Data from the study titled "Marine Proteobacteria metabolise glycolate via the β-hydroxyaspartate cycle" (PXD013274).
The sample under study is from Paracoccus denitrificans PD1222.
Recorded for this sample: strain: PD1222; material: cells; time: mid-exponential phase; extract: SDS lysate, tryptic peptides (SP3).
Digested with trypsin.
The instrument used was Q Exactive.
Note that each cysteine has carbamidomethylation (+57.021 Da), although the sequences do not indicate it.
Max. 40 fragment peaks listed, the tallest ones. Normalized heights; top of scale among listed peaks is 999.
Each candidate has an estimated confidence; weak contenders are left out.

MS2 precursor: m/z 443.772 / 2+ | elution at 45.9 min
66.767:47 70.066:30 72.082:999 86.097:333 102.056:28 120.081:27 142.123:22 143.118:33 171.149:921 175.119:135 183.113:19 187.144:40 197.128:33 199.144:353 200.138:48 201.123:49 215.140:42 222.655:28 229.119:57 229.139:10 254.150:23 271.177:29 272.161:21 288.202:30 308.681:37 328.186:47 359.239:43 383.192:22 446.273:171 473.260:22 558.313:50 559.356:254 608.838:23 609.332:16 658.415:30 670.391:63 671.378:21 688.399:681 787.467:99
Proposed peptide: VVELSAIR (0.99)
Formula: C39H71N11O12; Theoretical neutral mass: 885.5284 Da; Backbone bonds with an ion: 7 of 7; Measured neutral mass: 885.529 Da
Interpreted peaks:
66.767 47 unknown
70.066 30 unknown
72.082 999 immonium V
86.097 333 immonium L/I
102.056 28 immonium E
120.081 27 unknown
142.123 22 unknown
143.118 33 unknown
171.149 921 a2
175.119 135 y1
183.113 19 int(LS-H2O)
187.144 40 unknown
197.128 33 unknown
199.144 353 b2
200.138 48 unknown
201.123 49 int(LS)
215.140 42 unknown
222.655 28 unknown
229.119 57 int(VE)
229.139 10 unknown
254.150 23 int(LSA-H2O)
271.177 29 y2-NH3
272.161 21 int(LSA)
288.202 30 y2
308.681 37 unknown
328.186 47 b3
359.239 43 y3
383.192 22 unknown
446.273 171 y4
473.260 22 unknown
558.313 50 unknown
559.356 254 y5
608.838 23 unknown
609.332 16 unknown
658.415 30 unknown
670.391 63 y6-H2O
671.378 21 y6-NH3
688.399 681 y6
787.467 99 y7